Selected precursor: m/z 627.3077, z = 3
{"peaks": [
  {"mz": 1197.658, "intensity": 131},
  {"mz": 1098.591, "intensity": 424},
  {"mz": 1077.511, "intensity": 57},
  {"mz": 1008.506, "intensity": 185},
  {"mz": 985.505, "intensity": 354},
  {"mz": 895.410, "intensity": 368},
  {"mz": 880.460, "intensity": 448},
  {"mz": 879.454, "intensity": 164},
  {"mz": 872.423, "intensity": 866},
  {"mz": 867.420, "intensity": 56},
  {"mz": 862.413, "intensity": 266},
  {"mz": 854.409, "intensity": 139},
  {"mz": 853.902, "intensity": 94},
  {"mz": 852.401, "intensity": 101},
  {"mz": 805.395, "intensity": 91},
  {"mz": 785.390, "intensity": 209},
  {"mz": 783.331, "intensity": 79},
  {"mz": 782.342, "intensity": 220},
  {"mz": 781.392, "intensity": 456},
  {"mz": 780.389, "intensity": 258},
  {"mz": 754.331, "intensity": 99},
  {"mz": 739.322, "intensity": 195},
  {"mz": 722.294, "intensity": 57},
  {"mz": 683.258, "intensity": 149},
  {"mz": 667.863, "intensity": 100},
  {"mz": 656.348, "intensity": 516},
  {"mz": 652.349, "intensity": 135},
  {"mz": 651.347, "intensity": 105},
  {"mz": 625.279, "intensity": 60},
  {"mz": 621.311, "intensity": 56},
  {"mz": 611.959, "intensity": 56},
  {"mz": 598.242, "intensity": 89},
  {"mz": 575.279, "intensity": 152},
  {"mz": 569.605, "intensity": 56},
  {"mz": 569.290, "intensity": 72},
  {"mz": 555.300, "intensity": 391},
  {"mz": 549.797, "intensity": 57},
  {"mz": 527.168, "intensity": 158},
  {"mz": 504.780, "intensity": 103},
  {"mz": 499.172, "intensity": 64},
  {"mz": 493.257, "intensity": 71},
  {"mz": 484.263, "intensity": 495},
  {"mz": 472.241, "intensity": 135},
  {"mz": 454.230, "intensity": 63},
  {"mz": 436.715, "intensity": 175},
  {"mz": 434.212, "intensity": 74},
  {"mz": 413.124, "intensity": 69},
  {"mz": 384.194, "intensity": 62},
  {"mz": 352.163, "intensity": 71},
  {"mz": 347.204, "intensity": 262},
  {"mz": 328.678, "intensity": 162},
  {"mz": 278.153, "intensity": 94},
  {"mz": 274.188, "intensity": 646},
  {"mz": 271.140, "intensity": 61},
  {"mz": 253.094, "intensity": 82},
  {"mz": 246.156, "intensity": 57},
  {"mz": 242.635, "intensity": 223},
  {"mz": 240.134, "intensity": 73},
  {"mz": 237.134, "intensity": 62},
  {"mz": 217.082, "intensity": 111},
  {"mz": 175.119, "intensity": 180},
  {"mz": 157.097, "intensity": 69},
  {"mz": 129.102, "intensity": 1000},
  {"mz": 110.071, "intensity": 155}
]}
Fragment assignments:
175.119,y1
246.156,y2
347.204,y3
484.263,y4
242.635,y4++
555.300,y5
278.153,y5++
656.348,y6
328.678,y6++
785.390,y7
872.423,y8
436.715,y8++
985.505,y9
493.257,y9++
1098.591,y10
549.797,y10++
1197.658,y11
667.863,y12++
805.395,y14++
862.413,y15++
575.279,y15+++
157.097,b2
271.140,b3
683.258,b6
895.410,b8
384.194,y7-H2O++
854.409,y8-H2O
853.902,y15-NH3++
1077.511,b10-H2O
129.102,a2
867.420,a8
217.082,int SE
237.134,int HV
253.094,int DH
352.163,int DHV
413.124,int C(+57.02)DH
527.168,int NC(+57.02)DH
110.071,imm. H
Best hit: GVNC(+57.02)DHVLISETAHTAR, 99%
Elemental formula: C77H126N26O27S
Precursor error: +0.3 ppm
Matched intensity: 67%
Protein: Adenosine kinase (adoK, P9WID5)
Location: 85-101
Protein's organism: Mycobacterium tuberculosis
Likely co-fragmented peptide: DEKVEYVDVR, charge 2, m/z 626.31; its peaks: y2 274.188, b4 472.241, y5 651.347, y6 780.389, y7 879.454

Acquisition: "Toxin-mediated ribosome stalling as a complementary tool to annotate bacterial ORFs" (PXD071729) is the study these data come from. Derived from Mycobacterium tuberculosis H37Rv. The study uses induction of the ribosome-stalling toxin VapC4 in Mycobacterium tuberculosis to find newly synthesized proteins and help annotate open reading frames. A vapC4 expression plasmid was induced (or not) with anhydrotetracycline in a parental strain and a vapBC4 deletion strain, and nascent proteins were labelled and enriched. Cleaved with trypsin. The experiment used Orbitrap Eclipse as its mass spectrometer.